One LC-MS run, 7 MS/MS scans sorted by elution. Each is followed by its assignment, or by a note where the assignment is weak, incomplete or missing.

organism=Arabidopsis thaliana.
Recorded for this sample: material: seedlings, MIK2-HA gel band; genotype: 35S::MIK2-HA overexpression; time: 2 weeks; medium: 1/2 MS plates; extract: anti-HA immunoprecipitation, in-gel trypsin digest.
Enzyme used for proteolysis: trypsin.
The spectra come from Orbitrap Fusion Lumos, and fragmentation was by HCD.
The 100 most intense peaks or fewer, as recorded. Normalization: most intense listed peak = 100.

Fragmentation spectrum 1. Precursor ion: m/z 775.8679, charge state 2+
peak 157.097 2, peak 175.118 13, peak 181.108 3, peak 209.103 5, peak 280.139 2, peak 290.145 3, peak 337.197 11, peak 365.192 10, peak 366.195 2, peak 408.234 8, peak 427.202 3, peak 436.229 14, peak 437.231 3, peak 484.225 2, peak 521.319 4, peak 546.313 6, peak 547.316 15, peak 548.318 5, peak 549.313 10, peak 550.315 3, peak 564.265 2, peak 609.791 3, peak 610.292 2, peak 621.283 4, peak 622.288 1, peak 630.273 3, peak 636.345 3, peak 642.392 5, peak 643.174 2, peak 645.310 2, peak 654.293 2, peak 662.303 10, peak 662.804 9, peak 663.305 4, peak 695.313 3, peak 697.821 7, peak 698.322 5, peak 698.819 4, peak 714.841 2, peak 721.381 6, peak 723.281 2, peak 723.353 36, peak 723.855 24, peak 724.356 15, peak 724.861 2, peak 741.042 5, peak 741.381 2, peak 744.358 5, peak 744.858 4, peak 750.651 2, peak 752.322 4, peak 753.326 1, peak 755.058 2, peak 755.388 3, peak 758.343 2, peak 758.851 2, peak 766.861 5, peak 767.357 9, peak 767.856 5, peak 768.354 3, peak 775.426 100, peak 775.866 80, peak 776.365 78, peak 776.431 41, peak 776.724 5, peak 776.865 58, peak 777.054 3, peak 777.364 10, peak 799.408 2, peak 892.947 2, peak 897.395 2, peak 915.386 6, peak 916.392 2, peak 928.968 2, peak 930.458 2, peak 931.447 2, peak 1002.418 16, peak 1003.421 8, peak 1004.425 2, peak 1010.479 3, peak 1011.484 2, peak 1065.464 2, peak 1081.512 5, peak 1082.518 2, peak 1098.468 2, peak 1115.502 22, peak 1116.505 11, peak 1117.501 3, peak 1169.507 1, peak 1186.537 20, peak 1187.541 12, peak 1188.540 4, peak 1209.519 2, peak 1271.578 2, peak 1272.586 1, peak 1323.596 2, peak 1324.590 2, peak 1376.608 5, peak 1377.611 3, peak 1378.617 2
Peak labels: 175.12 -> y1, 290.15 -> y2, 427.20 -> y3, 621.28 -> y4, 752.32 -> y5, 915.39 -> y6, 1002.42 -> y7, 1115.50 -> y8, 1186.54 -> y9, 1323.60 -> y10, 662.30 -> y10^2, 697.82 -> y11^2, 157.10 -> b2, 365.19 -> b4, 436.23 -> b5, 549.31 -> b6, 636.35 -> b7, 799.41 -> b8, 1376.61 -> b12, 1098.47 -> y8-NH3, 1169.51 -> y9-NH3, 337.20 -> a4, 408.23 -> a5, 521.32 -> a6, 766.86 -> prec-H2O^2, 767.36 -> prec-NH3^2, 775.87 -> prec^2, 181.11 -> internal-AH-CO, 209.10 -> internal-AH, 280.14 -> internal-AHA, 366.20 -> b4 M+1, 437.23 -> b5 M+1, 550.32 -> b6 M+1, 622.29 -> y4 M+1, 662.80 -> y10^2 M+1, 663.31 -> y10^2 M+2, 698.32 -> y11^2 M+1, 698.82 -> y11^2 M+2, 753.33 -> y5 M+1, 767.86 -> prec-NH3^2 M+1, 768.35 -> prec-NH3^2 M+2, 776.37 -> prec^2 M+1, 776.87 -> prec^2 M+2, 777.36 -> prec^2 M+3, 916.39 -> y6 M+1, 1003.42 -> y7 M+1, 1004.43 -> y7 M+2, 1116.51 -> y8 M+1, 1117.50 -> y8 M+2, 1187.54 -> y9 M+1, 1188.54 -> y9 M+2, 1324.59 -> y10 M+1, 1377.61 -> b12 M+1, 1378.62 -> b12 M+2
Putative IDs:
#1 GVAHALSYMH[Carbamidomethyl]HDR, toss-up, 55%
#2 GVAHALSYMHH[Carbamidomethyl]DR, long shot, 10%
#3 GVAHALSYM[Carbamidomethyl]HHDR, long shot, 5%
#4 another sequence or form, long shot, 30%
The fragments leave the site open.

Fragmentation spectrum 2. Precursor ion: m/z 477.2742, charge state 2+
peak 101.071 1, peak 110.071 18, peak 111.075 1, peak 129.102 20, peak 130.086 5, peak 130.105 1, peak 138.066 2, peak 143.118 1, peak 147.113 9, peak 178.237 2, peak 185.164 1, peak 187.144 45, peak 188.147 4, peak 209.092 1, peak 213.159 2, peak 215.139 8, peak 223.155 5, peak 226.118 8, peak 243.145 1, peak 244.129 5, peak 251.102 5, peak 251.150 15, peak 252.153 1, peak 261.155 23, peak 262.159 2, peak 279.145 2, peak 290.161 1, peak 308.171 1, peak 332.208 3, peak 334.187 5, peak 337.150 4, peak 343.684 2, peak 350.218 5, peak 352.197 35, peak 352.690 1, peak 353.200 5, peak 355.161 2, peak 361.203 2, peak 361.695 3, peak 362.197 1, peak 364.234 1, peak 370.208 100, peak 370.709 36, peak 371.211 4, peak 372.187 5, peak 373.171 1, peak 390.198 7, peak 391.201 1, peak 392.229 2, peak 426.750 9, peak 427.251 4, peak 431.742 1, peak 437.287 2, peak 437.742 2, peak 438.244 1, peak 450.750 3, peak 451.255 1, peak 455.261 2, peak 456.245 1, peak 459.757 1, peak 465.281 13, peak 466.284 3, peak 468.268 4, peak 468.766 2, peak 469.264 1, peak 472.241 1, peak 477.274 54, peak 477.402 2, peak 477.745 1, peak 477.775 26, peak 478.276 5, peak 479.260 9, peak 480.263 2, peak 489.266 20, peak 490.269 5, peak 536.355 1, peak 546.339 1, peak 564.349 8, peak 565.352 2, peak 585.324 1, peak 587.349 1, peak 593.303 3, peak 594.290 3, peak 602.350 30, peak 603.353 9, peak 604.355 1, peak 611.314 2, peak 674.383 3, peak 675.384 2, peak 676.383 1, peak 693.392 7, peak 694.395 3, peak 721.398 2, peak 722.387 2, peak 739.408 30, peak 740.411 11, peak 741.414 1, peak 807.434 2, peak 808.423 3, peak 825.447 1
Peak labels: 147.11 -> y1, 261.16 -> y2, 390.20 -> y3, 489.27 -> y4, 602.35 -> y5, 739.41 -> y6, 370.21 -> y6^2, 426.75 -> y7^2, 215.14 -> b2, 352.20 -> b3, 465.28 -> b4, 564.35 -> b5, 693.39 -> b6, 807.43 -> b7, 129.10 -> y1-H2O, 130.09 -> y1-NH3, 243.15 -> y2-H2O, 244.13 -> y2-NH3, 372.19 -> y3-H2O, 373.17 -> y3-NH3, 472.24 -> y4-NH3, 585.32 -> y5-NH3, 721.40 -> y6-H2O, 722.39 -> y6-NH3, 361.20 -> y6-H2O^2, 361.70 -> y6-NH3^2, 334.19 -> b3-H2O, 546.34 -> b5-H2O, 187.14 -> a2, 437.29 -> a4, 536.36 -> a5, 468.27 -> prec-H2O^2, 477.27 -> prec^2, 185.16 -> internal-LV-CO, 213.16 -> internal-LV, 223.16 -> internal-LH-CO, 251.15 -> internal-LH, 350.22 -> internal-HLV, 364.23 -> internal-LHL, 456.25 -> internal-LVEN, 479.26 -> internal-HLVE, 110.07 -> imm. H, 111.08 -> imm. H M+1, 130.11 -> y1-H2O M+1, 188.15 -> a2 M+1, 252.15 -> internal-LH M+1, 262.16 -> y2 M+1, 353.20 -> b3 M+1, 362.20 -> y6-NH3^2 M+1, 370.71 -> y6^2 M+1, 371.21 -> y6^2 M+2, 391.20 -> y3 M+1, 427.25 -> y7^2 M+1, 466.28 -> b4 M+1, 468.77 -> prec-H2O^2 M+1, 469.26 -> prec-H2O^2 M+2, 477.78 -> prec^2 M+1, 478.28 -> prec^2 M+2, 480.26 -> internal-HLVE M+1, 490.27 -> y4 M+1, 565.35 -> b5 M+1, 603.35 -> y5 M+1, 604.36 -> y5 M+2, 694.40 -> b6 M+1, 740.41 -> y6 M+1, 741.41 -> y6 M+2
Putative IDs:
#1 TLHLVENK, near certain, 99%
Calculated mass: 952.5342 Da
Intensity explained: 90%

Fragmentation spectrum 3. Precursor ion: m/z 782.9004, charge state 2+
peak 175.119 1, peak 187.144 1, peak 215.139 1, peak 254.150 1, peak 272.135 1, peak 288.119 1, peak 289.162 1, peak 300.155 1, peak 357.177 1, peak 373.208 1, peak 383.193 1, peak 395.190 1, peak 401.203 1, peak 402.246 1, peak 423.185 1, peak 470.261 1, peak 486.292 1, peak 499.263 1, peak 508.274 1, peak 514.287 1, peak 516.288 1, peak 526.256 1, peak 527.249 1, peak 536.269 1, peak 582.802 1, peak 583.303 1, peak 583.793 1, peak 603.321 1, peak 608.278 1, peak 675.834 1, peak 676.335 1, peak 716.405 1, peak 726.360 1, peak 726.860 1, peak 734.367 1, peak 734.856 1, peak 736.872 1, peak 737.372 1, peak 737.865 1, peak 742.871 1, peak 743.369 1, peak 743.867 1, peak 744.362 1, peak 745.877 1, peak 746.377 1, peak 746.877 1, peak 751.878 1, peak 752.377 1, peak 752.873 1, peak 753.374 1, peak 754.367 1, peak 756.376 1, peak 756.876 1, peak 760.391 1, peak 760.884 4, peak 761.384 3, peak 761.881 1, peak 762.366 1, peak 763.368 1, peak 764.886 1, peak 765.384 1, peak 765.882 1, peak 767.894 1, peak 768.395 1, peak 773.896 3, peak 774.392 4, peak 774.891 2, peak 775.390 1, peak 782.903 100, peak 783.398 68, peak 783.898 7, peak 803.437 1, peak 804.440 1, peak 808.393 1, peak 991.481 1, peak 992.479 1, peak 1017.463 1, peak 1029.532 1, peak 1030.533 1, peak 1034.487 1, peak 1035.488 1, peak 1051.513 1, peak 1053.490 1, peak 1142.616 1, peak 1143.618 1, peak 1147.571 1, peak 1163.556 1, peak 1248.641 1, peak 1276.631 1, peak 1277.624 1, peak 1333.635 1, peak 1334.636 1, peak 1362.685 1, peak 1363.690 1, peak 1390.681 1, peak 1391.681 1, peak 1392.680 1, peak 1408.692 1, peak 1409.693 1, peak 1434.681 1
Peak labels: 175.12 -> y1, 289.16 -> y2, 402.25 -> y3, 516.29 -> y4, 603.32 -> y5, 716.41 -> y6, 803.44 -> y7, 1029.53 -> y9, 1142.62 -> y10, 675.83 -> y12^2, 726.36 -> y13^2, 215.14 -> b2, 423.19 -> b4, 536.27 -> b5, 762.37 -> b7, 1163.56 -> b11, 1276.63 -> b12, 1390.68 -> b13, 272.14 -> y2-NH3, 499.26 -> y4-NH3, 1333.64 -> y12-NH3, 1434.68 -> y13-NH3, 254.15 -> b3-H2O, 187.14 -> a2, 395.19 -> a4, 508.27 -> a5, 734.37 -> a7, 1248.64 -> a12, 1362.69 -> a13, 773.90 -> prec-H2O^2, 774.39 -> prec-NH3^2, 782.90 -> prec^2, 676.34 -> y12^2 M+1, 726.86 -> y13^2 M+1, 763.37 -> b7 M+1, 774.89 -> prec-NH3^2 M+1, 775.39 -> prec-NH3^2 M+2, 783.40 -> prec^2 M+1, 783.90 -> prec^2 M+2, 804.44 -> y7 M+1, 1030.53 -> y9 M+1, 1143.62 -> y10 M+1, 1277.62 -> b12 M+1, 1334.64 -> y12-NH3 M+1, 1363.69 -> a13 M+1, 1391.68 -> b13 M+1, 1392.68 -> b13 M+2
Putative IDs:
#1 ITGELPESISNINR with a sodium ion in place of a proton (+21.982 Da); the site is not settled, very likely, 90%

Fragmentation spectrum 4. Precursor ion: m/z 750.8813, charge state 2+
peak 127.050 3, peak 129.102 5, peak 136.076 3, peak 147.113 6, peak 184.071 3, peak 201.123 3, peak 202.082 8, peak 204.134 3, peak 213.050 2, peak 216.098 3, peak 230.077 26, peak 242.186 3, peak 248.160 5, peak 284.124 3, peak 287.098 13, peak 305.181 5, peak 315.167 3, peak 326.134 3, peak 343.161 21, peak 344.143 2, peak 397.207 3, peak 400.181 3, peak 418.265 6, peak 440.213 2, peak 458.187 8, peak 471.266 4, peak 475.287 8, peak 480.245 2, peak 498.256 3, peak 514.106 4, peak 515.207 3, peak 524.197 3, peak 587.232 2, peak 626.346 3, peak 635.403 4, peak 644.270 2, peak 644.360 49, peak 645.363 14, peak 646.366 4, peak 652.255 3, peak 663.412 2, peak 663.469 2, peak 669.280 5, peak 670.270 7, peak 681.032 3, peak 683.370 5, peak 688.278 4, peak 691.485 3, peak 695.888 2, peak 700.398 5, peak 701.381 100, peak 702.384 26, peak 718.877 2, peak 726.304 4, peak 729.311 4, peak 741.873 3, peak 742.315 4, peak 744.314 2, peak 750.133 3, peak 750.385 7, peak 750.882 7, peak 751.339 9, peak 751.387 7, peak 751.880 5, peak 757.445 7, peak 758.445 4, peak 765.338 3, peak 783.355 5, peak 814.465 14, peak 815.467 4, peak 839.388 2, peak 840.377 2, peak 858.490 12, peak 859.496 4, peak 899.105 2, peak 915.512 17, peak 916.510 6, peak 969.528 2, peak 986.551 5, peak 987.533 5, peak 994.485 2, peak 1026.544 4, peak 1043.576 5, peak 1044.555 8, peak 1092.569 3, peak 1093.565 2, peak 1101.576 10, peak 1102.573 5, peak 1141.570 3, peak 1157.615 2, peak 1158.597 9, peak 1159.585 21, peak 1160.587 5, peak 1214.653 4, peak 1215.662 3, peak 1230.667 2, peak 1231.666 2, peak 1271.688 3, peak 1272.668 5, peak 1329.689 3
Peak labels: 147.11 -> y1, 248.16 -> y2, 418.27 -> y4, 701.38 -> y6, 814.47 -> y7, 915.51 -> y8, 1043.58 -> y9, 1158.60 -> y10, 1271.69 -> y11, 230.08 -> b2, 343.16 -> b3, 458.19 -> b4, 129.10 -> y1-H2O, 683.37 -> y6-H2O, 1026.54 -> y9-NH3, 1141.57 -> y10-NH3, 213.05 -> b2-NH3, 326.13 -> b3-NH3, 669.28 -> b6-H2O, 670.27 -> b6-NH3, 783.36 -> b7-NH3, 202.08 -> a2, 315.17 -> a3, 741.87 -> prec-H2O^2, 750.88 -> prec^2, 284.12 -> internal-PE[Carbamidomethyl], 344.14 -> internal-DLD, 397.21 -> internal-IPE[Carbamidomethyl], 498.26 -> internal-TIPE[Carbamidomethyl], 702.38 -> y6 M+1, 751.39 -> prec^2 M+1, 815.47 -> y7 M+1, 916.51 -> y8 M+1
Putative IDs:
#1 NDLDQTIPE[Carbamidomethyl]GLTK, toss-up, 45%
#2 another sequence or form, toss-up, 55%

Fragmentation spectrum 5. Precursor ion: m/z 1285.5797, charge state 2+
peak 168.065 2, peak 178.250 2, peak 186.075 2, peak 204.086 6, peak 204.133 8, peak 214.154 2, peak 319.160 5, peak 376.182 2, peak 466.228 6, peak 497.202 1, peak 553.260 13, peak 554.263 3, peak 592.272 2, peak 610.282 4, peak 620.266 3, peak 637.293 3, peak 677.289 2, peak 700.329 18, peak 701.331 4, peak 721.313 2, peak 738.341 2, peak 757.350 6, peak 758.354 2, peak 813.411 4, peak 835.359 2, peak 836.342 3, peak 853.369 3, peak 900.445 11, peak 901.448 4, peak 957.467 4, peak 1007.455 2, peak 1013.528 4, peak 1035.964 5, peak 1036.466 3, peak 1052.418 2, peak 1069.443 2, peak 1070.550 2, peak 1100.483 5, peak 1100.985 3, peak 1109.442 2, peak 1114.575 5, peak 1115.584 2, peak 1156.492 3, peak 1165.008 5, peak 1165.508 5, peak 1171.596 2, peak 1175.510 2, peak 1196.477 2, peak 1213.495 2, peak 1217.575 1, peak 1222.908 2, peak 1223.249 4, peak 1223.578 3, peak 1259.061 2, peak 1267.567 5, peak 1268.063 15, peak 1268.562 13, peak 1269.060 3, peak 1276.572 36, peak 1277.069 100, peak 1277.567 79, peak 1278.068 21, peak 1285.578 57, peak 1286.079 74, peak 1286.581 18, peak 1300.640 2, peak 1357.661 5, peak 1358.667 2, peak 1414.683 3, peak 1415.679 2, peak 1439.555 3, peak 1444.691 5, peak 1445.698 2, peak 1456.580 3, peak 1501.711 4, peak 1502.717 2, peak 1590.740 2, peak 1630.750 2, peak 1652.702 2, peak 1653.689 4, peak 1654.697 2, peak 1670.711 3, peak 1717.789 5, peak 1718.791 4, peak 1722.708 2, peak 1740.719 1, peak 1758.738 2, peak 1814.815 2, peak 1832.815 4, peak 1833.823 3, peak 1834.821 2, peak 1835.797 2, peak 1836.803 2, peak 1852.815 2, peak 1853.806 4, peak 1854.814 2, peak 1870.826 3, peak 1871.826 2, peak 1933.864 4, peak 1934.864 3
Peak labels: 204.13 -> y2, 319.16 -> y3, 466.23 -> y4, 553.26 -> y5, 700.33 -> y6, 813.41 -> y7, 900.45 -> y8, 1013.53 -> y9, 1114.58 -> y10, 1300.64 -> y11, 1357.66 -> y12, 1414.68 -> y13, 1501.71 -> y14, 1630.75 -> y15, 1717.79 -> y16, 1832.82 -> y17, 1933.86 -> y18, 1035.96 -> y19^2, 1100.48 -> y20^2, 1165.01 -> y21^2, 637.29 -> b5, 738.34 -> b6, 853.37 -> b7, 1069.44 -> b9, 1213.50 -> b11, 1456.58 -> b13, 1670.71 -> b15, 1870.83 -> b17, 1814.82 -> y17-H2O, 620.27 -> b5-NH3, 721.31 -> b6-NH3, 835.36 -> b7-H2O, 836.34 -> b7-NH3, 1052.42 -> b9-NH3, 1196.48 -> b11-NH3, 1439.56 -> b13-NH3, 1652.70 -> b15-H2O, 1653.69 -> b15-NH3, 1740.72 -> b16-NH3, 1852.82 -> b17-H2O, 1853.81 -> b17-NH3, 1175.51 -> b21-NH3^2, 214.15 -> a2, 1276.57 -> prec-H2O^2, 1277.07 -> prec-NH3^2, 1285.58 -> prec^2, 497.20 -> internal-EEHT, 554.26 -> y5 M+1, 701.33 -> y6 M+1, 901.45 -> y8 M+1, 1036.47 -> y19^2 M+1, 1100.99 -> y20^2 M+1, 1115.58 -> y10 M+1, 1165.51 -> y21^2 M+1, 1277.57 -> prec-NH3^2 M+1, 1278.07 -> prec-NH3^2 M+2, 1286.08 -> prec^2 M+1, 1286.58 -> prec^2 M+2, 1358.67 -> y12 M+1, 1415.68 -> y13 M+1, 1502.72 -> y14 M+1, 1654.70 -> b15-NH3 M+1, 1718.79 -> y16 M+1, 1833.82 -> y17 M+1, 1834.82 -> y17 M+2, 1854.81 -> b17-NH3 M+1, 1871.83 -> b17 M+1, 1934.86 -> y18 M+1
Putative IDs:
#1 QIEEHTDSESGGE[Carbamidomethyl]TLSIFSFDGK, very likely, 90%
Calculated mass: 2569.1456 Da
Intensity explained: 85%

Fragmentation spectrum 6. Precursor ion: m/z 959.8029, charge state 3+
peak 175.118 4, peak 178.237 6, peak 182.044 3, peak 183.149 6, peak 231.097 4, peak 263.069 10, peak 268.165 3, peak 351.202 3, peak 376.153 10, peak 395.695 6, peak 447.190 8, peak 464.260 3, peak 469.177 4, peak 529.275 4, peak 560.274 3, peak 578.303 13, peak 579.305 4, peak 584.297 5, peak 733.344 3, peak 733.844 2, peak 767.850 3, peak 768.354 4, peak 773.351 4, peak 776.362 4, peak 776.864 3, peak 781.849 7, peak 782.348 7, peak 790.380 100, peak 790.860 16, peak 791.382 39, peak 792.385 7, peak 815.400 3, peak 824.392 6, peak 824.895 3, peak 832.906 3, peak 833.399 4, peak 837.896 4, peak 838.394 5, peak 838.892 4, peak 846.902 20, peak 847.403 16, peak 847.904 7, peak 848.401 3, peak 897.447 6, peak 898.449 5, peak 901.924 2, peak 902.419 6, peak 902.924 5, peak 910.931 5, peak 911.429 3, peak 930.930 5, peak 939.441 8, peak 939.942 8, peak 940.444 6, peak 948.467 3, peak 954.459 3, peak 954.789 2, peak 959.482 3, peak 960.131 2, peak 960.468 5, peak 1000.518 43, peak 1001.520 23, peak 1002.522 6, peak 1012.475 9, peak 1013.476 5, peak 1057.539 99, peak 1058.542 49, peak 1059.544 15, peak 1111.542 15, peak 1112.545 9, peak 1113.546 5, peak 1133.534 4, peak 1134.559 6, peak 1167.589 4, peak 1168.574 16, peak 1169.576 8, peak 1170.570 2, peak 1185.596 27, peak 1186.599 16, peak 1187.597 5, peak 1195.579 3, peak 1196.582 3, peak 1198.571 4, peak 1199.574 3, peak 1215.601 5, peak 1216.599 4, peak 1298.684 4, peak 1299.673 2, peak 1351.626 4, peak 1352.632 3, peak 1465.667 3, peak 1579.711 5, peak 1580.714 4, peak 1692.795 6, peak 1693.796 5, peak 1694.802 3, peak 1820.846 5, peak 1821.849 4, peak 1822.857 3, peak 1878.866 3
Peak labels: 175.12 -> y1, 464.26 -> y4, 578.30 -> y5, 790.38 -> y7, 395.70 -> y7^2, 1000.52 -> y9, 1057.54 -> y10, 529.28 -> y10^2, 1185.60 -> y11, 1298.68 -> y12, 263.07 -> b2, 376.15 -> b3, 447.19 -> b4, 560.27 -> b5, 897.45 -> b8, 1012.48 -> b9, 1111.54 -> b10, 1198.57 -> b11, 1351.63 -> b12, 1465.67 -> b13, 733.34 -> b13^2, 1579.71 -> b14, 1692.80 -> b15, 846.90 -> b15^2, 1820.85 -> b16, 910.93 -> b16^2, 939.44 -> b17^2, 773.35 -> y7-NH3, 1168.57 -> y11-NH3, 584.30 -> y11-H2O^2, 781.85 -> b14-NH3^2, 837.90 -> b15-H2O^2, 838.39 -> b15-NH3^2, 901.92 -> b16-H2O^2, 902.42 -> b16-NH3^2, 930.93 -> b17-NH3^2, 268.17 -> internal-GPI, 469.18 -> internal-SH[Oxidation]NN, 579.31 -> y5 M+1, 733.84 -> b13^2 M+1, 782.35 -> b14-NH3^2 M+1, 791.38 -> y7 M+1, 792.39 -> y7 M+2, 838.89 -> b15-NH3^2 M+1, 847.40 -> b15^2 M+1, 847.90 -> b15^2 M+2, 848.40 -> b15^2 M+3, 898.45 -> b8 M+1, 902.92 -> b16-NH3^2 M+1, 911.43 -> b16^2 M+1, 939.94 -> b17^2 M+1, 940.44 -> b17^2 M+2, 1001.52 -> y9 M+1, 1002.52 -> y9 M+2, 1013.48 -> b9 M+1, 1058.54 -> y10 M+1, 1059.54 -> y10 M+2, 1112.55 -> b10 M+1, 1113.55 -> b10 M+2, 1169.58 -> y11-NH3 M+1, 1170.57 -> y11-NH3 M+2, 1186.60 -> y11 M+1, 1187.60 -> y11 M+2, 1199.57 -> b11 M+1, 1352.63 -> b12 M+1, 1580.71 -> b14 M+1, 1693.80 -> b15 M+1, 1694.80 -> b15 M+2, 1821.85 -> b16 M+1, 1822.86 -> b16 M+2
Putative IDs:
#1 DM[Oxidation]LALTHVDVSH[Oxidation]NNLQGPIPDNAAFR, likely, 75%
#2 another sequence or form, long shot, 25%

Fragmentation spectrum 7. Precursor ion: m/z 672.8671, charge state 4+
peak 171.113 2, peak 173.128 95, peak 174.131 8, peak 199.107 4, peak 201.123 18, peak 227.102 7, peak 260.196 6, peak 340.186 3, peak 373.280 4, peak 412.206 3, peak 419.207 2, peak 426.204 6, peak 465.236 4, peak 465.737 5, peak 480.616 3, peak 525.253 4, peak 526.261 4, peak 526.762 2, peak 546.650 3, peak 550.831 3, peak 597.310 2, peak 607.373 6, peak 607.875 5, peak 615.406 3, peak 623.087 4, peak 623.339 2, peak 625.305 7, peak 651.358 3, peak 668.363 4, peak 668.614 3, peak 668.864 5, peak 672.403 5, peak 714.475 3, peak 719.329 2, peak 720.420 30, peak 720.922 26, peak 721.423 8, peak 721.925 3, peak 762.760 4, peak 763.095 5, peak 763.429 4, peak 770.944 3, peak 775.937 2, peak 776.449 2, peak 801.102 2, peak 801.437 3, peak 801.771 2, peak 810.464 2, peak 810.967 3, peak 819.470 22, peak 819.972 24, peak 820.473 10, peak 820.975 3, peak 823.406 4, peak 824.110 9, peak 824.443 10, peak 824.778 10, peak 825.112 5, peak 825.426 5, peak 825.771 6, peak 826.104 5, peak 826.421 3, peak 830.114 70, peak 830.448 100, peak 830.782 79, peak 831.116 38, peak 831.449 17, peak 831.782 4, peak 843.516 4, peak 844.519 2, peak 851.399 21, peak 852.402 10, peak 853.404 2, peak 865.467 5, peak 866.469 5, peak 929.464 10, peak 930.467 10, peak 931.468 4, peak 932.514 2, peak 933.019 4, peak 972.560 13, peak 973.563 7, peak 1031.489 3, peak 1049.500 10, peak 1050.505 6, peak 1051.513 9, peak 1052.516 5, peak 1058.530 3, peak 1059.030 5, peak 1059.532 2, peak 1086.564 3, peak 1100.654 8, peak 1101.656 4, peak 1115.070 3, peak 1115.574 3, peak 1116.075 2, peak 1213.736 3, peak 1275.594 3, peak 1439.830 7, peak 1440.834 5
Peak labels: 260.20 -> y2, 373.28 -> y3, 615.41 -> y5, 714.48 -> y6, 843.52 -> y7, 972.56 -> y8, 1100.65 -> y9, 550.83 -> y9^2, 1213.74 -> y10, 607.37 -> y10^2, 1439.83 -> y12, 720.42 -> y12^2, 480.62 -> y12^3, 770.94 -> y13^2, 819.47 -> y14^2, 546.65 -> y14^3, 932.51 -> y16^2, 762.76 -> y19^3, 801.10 -> y20^3, 830.11 -> y21^3, 201.12 -> b2, 825.43 -> b7, 1051.51 -> b9, 526.26 -> b9^2, 625.31 -> b11^2, 810.46 -> y14-H2O^2, 173.13 -> a2, 668.36 -> prec-H2O^4, 668.61 -> prec-NH3^4, 171.11 -> internal-PT-CO, 199.11 -> internal-PT, 227.10 -> internal-PE, 340.19 -> internal-LPE, 174.13 -> a2 M+1, 526.76 -> b9^2 M+1, 607.88 -> y10^2 M+1, 668.86 -> prec-NH3^4 M+1, 720.92 -> y12^2 M+1, 721.42 -> y12^2 M+2, 721.93 -> y12^2 M+3, 763.10 -> y19^3 M+1, 763.43 -> y19^3 M+2, 801.44 -> y20^3 M+1, 801.77 -> y20^3 M+2, 810.97 -> y14-H2O^2 M+1, 819.97 -> y14^2 M+1, 820.47 -> y14^2 M+2, 820.98 -> y14^2 M+3, 830.45 -> y21^3 M+1, 830.78 -> y21^3 M+2, 831.12 -> y21^3 M+3, 844.52 -> y7 M+1, 933.02 -> y16^2 M+1, 973.56 -> y8 M+1, 1052.52 -> b9 M+1, 1101.66 -> y9 M+1, 1440.83 -> y12 M+1
Putative IDs:
#1 SISDH[Oxidation]RLPEPTPEIKEEVLEILK, likely, 65%
#2 another sequence or form, long shot, 35%